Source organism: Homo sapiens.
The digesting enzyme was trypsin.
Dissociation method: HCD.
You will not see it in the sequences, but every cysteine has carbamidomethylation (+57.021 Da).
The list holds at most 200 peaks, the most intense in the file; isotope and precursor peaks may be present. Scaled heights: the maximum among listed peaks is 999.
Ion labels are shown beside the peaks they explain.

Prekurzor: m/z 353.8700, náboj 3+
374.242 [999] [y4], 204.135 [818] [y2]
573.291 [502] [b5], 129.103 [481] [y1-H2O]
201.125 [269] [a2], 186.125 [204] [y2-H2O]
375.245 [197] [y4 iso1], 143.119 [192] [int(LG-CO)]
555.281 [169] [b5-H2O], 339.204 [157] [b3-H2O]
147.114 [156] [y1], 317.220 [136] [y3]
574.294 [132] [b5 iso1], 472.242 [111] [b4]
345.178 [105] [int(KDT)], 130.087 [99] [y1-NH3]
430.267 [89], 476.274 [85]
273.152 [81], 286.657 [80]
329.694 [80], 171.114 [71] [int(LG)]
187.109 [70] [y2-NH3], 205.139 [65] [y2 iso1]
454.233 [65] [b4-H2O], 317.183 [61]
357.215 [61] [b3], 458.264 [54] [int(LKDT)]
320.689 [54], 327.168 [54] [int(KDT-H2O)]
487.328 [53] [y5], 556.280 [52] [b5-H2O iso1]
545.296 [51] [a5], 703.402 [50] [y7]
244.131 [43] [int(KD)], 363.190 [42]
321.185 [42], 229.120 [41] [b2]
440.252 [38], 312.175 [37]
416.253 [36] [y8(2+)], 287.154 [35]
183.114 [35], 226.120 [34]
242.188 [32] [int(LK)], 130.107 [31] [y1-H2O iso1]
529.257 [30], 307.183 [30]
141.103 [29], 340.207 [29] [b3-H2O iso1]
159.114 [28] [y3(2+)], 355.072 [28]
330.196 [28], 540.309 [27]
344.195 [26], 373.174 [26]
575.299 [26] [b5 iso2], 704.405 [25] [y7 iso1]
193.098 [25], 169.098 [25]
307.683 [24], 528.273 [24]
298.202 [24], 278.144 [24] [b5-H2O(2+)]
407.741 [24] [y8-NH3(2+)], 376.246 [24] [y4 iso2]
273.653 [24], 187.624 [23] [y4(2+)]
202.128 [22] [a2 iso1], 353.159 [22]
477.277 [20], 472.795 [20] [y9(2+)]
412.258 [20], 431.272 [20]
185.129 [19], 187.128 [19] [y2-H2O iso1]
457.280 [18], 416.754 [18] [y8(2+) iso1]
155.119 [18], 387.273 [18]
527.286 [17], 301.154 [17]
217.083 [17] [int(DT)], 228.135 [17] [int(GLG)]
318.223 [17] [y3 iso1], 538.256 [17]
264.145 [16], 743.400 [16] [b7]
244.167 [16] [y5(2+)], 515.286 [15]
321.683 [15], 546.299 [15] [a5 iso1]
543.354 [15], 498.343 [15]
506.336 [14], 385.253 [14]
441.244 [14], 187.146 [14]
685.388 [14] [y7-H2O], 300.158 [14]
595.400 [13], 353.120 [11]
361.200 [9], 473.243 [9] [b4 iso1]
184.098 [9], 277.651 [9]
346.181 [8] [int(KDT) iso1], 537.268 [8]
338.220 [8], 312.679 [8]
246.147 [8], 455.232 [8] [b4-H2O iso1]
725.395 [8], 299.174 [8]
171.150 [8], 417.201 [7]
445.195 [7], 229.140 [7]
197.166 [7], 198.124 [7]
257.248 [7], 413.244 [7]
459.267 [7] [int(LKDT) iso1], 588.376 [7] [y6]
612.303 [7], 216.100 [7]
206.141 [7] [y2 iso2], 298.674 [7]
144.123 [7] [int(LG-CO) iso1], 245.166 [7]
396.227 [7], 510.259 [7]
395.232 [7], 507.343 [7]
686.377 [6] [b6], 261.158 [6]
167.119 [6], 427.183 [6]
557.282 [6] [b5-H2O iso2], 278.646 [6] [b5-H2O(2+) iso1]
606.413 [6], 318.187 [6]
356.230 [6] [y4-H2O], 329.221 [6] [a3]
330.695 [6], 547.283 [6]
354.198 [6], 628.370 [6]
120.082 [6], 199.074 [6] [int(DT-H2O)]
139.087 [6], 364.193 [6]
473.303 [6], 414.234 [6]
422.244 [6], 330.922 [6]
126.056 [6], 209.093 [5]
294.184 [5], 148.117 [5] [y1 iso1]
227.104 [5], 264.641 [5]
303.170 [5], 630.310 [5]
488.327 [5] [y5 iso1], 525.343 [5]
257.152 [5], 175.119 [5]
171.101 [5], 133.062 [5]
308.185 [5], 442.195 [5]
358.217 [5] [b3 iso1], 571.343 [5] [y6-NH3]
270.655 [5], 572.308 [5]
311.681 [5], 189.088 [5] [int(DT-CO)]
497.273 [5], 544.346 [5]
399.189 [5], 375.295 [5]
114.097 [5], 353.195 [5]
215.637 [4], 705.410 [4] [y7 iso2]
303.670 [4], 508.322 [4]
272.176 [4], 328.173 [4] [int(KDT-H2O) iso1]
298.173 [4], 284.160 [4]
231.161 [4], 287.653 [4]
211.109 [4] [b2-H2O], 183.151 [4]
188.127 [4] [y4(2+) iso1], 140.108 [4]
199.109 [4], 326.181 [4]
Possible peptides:
1) N[+0.9840]LKDTLGLGK	low
2) N[+0.9840]LKDTLGIGK	low
Leucine and isoleucine cannot be told apart here.
Precursor neutral mass: 1058.588 Da